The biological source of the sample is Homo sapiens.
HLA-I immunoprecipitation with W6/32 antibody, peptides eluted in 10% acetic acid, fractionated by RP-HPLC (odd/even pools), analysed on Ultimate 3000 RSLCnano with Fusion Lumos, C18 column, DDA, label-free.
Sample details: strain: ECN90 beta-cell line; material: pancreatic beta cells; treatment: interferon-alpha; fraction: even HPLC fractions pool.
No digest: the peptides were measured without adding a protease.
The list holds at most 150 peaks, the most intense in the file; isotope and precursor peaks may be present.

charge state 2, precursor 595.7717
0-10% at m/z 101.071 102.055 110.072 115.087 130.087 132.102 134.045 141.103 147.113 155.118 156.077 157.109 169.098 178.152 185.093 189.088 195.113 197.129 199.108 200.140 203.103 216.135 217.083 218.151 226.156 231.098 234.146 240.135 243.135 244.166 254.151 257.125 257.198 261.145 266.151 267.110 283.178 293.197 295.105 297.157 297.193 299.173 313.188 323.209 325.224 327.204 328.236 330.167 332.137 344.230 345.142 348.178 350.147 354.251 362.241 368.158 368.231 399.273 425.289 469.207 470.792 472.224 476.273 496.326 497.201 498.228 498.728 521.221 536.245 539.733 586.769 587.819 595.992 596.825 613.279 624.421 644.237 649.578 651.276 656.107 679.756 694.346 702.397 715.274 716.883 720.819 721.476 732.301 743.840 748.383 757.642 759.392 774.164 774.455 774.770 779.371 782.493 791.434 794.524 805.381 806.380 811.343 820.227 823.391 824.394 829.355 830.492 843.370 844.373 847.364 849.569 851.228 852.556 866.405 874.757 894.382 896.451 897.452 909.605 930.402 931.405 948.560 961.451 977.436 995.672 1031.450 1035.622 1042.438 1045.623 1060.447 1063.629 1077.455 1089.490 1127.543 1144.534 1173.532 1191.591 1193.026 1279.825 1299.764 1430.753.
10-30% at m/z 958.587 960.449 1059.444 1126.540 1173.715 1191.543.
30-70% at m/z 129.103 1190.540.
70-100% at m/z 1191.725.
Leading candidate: TEHEM(+15.99)AKSEI (confidence 99%)
PTMs: oxidation on M5; Chemical formula: C48H79N13O20S; Intensity explained: 38%; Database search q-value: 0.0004; Source protein: Probable E3 ubiquitin-protein ligase HERC6 (HERC6, Q8IVU3); Organism: Homo sapiens; Observed mass: 1189.529 Da; Order not fixed by the main ion series: none
Ions assigned:
precursor 1190.540
y8 960.449
precursor isotope 1191.543
b9 1059.444
y8 isotope 961.451
y8-CH4SO 896.451
b7 843.370
b6 715.274
b8 930.402
b3 368.158
y7 823.391
b4 497.201
b9 isotope 1060.447
y2-H2O 243.135
a9 1031.450
a2 203.103
imm. H 110.072
y6 694.346
b8-CH4SO 866.405
y7-CH4SO 759.392
b5 644.237
precursor-H2O++ 586.769
y9 1089.490
b2 231.098
y4 476.273
y8-CH4SO isotope 897.452
b7 isotope 844.373
b9-H2O++ 521.221
y3 348.178
b7-CH4SO 779.371
y1 132.102
b3-H2O 350.147
y7-H2O 805.381
b6-CH4SO 651.276
imm. E 102.055
y9-H2O++ 536.245
a4 469.207
y7 isotope 824.394
y3-H2O 330.167
b8 isotope 931.405
y2 261.145
y7-H2O isotope 806.380